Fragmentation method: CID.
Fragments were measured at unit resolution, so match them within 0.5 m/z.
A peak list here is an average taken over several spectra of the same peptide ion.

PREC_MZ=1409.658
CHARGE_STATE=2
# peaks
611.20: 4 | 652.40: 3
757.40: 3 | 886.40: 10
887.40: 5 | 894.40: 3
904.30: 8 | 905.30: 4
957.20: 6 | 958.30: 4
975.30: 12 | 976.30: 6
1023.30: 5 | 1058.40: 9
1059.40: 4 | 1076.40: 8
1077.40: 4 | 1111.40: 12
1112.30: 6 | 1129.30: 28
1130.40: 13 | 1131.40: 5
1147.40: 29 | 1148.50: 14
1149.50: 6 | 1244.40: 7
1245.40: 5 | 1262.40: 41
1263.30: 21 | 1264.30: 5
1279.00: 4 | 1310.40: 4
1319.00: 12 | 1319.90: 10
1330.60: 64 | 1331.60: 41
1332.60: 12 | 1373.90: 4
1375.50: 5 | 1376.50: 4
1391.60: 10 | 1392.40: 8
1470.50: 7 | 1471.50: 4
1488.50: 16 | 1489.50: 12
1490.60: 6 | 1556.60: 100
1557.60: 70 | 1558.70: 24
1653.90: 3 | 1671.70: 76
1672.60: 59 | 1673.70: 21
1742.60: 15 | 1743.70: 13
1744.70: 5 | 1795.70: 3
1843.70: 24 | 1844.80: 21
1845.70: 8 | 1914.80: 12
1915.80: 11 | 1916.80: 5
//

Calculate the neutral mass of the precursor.
The neutral mass is 2817.301 Da, from (m/z − 1.00728) × 2.

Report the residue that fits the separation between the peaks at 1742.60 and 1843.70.
Peak-to-peak difference 101.10; matches threonine (T), residue mass 101.05.

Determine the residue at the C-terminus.
The residue is tyrosine (Y).

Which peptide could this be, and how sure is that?
EIEDAAQFATADPEPPLEELGYHIY
ID confidence: 0.99
Not ruled out: n/a

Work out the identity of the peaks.
611.20 → b6-H2O
757.40 → b7
886.40 → b8-H2O
887.40 → b8-H2O 13C
894.40 → y7
904.30 → b8
905.30 → b8 13C
957.20 → b9-H2O
975.30 → b9
976.30 → b9 13C
1023.30 → y8
1058.40 → b10-H2O
1076.40 → b10
1077.40 → b10 13C
1129.30 → b11-H2O
1147.40 → b11
1148.50 → b11 13C
1244.40 → b12-H2O
1262.40 → b12
1263.30 → b12 13C
1319.00 → b24²⁺
1330.60 → y11
1331.60 → y11 13C
1470.50 → b14-H2O
1488.50 → b14
1489.50 → b14 13C
1556.60 → y13
1557.60 → y13 13C
1671.70 → y14
1672.60 → y14 13C
1742.60 → y15
1743.70 → y15 13C
1795.70 → b17
1843.70 → y16
1844.80 → y16 13C
1914.80 → y17
1915.80 → y17 13C

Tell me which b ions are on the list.
b7, b8, b9, b10, b11, b12, b14, b17 and b24.

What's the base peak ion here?
Peak at m/z 1556.60, assigned y13: the last 13 residues (PEPPLEELGYHIY), charge 1+.